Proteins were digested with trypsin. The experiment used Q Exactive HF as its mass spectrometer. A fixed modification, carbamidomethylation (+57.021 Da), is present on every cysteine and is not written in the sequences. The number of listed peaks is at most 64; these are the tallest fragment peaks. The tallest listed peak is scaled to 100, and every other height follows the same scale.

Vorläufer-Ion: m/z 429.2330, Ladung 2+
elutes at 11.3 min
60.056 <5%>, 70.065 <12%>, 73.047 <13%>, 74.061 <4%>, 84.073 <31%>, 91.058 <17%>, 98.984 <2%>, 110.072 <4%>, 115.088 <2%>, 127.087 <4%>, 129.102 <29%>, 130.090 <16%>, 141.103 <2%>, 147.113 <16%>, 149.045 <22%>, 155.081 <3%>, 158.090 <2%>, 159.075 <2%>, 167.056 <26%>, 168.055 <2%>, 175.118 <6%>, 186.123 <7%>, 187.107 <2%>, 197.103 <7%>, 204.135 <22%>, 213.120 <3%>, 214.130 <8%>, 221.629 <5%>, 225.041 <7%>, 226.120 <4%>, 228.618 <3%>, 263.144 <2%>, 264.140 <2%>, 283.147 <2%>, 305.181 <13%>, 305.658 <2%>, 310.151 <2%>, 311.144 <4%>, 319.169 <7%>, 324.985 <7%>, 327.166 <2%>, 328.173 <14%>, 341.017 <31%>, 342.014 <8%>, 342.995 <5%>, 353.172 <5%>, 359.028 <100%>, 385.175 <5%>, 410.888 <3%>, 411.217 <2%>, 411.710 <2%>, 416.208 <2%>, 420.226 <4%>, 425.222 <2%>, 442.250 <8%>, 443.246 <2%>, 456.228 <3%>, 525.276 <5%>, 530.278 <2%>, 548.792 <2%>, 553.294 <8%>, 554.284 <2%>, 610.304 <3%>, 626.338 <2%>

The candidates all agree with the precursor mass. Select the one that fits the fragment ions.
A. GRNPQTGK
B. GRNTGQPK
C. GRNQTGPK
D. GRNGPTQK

Candidate A.

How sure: 0.99
Labelled peaks: immonium P 70.065, immonium T 74.061, y1-H2O 129.102, y1 147.113, y2-H2O 186.123, y2-NH3 187.107, b2-NH3 197.103, y2 204.135, b4 2+ 213.120, b2 214.130, y3 305.181, b3-NH3 311.144, internal-PQT 327.166, b3 328.173, y4-NH3 416.208, prec-H2O 2+ 420.226, b4 425.222, b5 553.294, y6-H2O 626.338